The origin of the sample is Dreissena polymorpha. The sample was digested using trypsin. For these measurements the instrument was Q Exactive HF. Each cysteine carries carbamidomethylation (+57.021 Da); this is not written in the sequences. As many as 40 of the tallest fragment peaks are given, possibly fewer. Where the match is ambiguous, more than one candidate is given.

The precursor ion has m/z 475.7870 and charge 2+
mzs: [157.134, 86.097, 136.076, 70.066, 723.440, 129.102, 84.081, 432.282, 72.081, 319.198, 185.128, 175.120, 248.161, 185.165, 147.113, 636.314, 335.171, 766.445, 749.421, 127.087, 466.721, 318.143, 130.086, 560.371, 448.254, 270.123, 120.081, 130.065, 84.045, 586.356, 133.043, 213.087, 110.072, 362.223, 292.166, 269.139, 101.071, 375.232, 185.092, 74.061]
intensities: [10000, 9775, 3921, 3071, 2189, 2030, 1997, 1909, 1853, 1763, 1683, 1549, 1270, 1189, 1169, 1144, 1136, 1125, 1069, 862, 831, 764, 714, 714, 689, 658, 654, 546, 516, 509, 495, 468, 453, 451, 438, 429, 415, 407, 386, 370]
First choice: AIYK[Carbamyl]IATK (prob. 80%); else [Carbamyl]-AIYKIATK (prob. 5%)
Positional isomers that this scan does not fully resolve.
Protein match: non-specific serine/threonine protein kinase (DPMN_004239, A0A9D4MPZ4)
Organism: Dreissena polymorpha
Annotated peaks (first sequence): immonium T 74.061 | immonium K-NH3 84.081 | immonium L/I 86.097 | y1-H2O 129.102 | y1-NH3 130.086 | immonium Y 136.076 | y1 147.113 | a2 157.134 | b2 185.128 | y2 248.161 | y3 319.198 | int(YK[Carbamyl]) 335.171 | y4 432.282 | int(IYK[Carbamyl]) 448.254 | y5-NH3 586.356 | y6-NH3 749.421 | y6 766.445